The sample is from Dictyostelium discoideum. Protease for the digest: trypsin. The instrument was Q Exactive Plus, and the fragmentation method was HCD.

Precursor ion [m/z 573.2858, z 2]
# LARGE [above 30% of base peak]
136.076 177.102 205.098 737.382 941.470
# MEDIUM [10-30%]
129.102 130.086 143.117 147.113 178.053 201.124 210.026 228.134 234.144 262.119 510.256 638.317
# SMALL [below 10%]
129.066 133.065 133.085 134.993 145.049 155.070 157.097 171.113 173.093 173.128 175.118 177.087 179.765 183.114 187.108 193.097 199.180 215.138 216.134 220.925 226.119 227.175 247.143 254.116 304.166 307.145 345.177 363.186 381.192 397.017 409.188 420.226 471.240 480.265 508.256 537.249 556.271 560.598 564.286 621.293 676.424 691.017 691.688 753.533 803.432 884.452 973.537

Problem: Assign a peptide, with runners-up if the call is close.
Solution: GFGFVQFESK [99%]

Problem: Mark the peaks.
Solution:
- 129.102: y1-H2O
- 130.086: y1-NH3
- 147.113: y1
- 177.102: a2
- 205.098: b2
- 216.134: y2-H2O
- 228.134: int. VQ
- 234.144: y2
- 247.143: int. FV
- 262.119: b3
- 304.166: int. GFV
- 345.177: y3-H2O
- 363.186: y3
- 381.192: a4
- 409.188: b4
- 471.240: y8^2+
- 508.256: b5
- 510.256: y4
- 564.286: parent-H2O^2+
- 621.293: y5-NH3
- 638.317: y5
- 737.382: y6
- 884.452: y7
- 941.470: y8

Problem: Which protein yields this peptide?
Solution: RRM domain-containing protein (DDB_G0275027, Q86I71), residues 46 to 55.

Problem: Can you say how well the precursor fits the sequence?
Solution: Referenced to the computed m/z of 573.2849, the error is +1.5 ppm.

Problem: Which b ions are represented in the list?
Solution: b2, b3, b4 and b5.